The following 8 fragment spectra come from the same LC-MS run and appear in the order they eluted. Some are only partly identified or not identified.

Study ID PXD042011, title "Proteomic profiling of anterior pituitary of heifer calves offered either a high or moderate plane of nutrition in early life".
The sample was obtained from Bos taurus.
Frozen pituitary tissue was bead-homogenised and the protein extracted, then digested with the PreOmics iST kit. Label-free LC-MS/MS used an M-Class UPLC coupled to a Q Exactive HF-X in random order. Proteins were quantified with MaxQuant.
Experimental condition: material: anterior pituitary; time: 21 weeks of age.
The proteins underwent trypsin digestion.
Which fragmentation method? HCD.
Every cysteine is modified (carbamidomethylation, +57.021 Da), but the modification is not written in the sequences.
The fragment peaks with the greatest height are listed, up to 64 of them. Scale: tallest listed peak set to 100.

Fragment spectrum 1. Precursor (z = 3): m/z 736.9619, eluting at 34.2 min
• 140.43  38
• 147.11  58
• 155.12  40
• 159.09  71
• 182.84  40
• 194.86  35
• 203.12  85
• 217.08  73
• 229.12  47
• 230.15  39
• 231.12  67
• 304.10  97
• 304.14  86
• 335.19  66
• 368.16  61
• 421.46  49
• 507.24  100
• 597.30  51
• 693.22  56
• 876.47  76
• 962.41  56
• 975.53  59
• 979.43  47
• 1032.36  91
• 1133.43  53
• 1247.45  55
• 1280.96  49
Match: unidentified

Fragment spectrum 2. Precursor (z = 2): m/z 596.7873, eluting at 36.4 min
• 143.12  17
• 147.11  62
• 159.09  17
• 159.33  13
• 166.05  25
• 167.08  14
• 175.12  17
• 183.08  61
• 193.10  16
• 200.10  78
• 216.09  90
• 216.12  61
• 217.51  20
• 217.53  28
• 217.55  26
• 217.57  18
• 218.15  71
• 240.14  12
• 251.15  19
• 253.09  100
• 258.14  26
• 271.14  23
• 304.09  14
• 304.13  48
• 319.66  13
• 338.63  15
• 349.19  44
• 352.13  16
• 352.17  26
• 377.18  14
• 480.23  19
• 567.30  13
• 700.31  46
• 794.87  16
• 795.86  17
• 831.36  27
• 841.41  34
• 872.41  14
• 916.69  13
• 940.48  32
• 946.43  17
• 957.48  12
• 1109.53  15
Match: DHVFSSMIEK, probability 0.60
Peak annotations: {"147.11": "y1", "253.09": "b2", "258.14": "y2-H2O", "841.41": "y7", "940.48": "y8"}

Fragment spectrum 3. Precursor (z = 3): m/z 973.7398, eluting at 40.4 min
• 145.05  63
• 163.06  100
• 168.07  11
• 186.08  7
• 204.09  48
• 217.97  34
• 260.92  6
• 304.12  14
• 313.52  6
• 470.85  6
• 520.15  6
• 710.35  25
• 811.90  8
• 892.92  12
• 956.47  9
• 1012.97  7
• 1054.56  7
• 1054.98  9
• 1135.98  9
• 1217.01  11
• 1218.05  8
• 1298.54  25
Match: unidentified

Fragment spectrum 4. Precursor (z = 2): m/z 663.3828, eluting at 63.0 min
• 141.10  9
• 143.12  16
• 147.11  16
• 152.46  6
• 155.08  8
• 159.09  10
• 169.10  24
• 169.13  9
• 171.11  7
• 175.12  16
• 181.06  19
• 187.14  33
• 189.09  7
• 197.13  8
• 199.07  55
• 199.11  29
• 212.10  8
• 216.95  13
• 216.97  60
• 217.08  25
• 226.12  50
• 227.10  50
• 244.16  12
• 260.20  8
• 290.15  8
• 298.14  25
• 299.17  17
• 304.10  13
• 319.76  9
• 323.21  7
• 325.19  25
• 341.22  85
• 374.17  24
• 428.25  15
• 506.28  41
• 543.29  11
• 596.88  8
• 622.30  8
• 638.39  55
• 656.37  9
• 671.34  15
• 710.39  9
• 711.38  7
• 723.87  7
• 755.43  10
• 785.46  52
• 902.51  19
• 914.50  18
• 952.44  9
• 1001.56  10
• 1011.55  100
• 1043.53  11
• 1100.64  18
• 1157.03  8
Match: none found
Several fragments fit a peptide of similar m/z: ESVPEFPLSPPK (2+, m/z 663.85): y1 147.11, b2 217.08, y2 244.16, y3 341.22, y4 428.25, y6 638.39, y7 785.46, y8 914.50, y9 1011.55

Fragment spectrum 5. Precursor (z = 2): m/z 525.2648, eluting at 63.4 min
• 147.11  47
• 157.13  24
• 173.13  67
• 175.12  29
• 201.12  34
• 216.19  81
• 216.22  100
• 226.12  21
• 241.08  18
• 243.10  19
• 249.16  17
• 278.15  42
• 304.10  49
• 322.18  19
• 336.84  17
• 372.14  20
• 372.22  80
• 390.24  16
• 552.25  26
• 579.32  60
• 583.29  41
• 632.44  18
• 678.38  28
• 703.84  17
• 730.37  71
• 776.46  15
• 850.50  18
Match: [Acetyl]-AEEVSTLMK, probability 0.70
Peak annotations: {"147.11": "y1", "243.10": "b2", "278.15": "y2", "372.14": "b3", "579.32": "y5", "678.38": "y6"}

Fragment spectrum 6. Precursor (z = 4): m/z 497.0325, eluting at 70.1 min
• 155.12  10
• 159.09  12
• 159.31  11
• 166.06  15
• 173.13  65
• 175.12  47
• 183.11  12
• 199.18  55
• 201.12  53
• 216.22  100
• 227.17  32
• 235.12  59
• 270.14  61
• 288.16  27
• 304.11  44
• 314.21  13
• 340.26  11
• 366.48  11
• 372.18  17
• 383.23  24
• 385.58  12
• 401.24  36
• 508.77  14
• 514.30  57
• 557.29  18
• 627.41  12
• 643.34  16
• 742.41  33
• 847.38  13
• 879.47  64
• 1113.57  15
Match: none found

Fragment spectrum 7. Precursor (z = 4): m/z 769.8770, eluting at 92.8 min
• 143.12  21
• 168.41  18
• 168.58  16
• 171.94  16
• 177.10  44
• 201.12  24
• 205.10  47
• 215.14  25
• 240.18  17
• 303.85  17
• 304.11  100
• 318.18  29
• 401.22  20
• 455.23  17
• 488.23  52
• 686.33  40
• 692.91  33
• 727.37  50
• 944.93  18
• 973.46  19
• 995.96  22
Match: no peptide assigned

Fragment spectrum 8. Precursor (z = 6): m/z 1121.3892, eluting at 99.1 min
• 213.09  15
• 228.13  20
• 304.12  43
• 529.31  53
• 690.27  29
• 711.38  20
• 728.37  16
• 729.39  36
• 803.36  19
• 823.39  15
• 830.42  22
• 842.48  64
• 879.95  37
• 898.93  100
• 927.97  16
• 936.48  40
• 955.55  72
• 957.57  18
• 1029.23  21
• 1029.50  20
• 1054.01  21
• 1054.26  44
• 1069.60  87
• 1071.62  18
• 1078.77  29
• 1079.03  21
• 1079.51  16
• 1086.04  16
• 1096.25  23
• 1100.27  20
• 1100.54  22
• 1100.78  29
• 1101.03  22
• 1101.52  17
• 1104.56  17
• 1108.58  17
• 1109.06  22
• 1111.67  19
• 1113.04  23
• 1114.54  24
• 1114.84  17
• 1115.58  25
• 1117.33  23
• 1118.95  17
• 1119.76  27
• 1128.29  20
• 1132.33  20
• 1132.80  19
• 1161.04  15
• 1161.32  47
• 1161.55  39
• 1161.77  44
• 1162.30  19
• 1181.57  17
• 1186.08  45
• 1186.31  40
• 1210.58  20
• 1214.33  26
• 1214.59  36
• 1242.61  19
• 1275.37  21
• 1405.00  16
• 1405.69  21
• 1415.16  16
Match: unidentified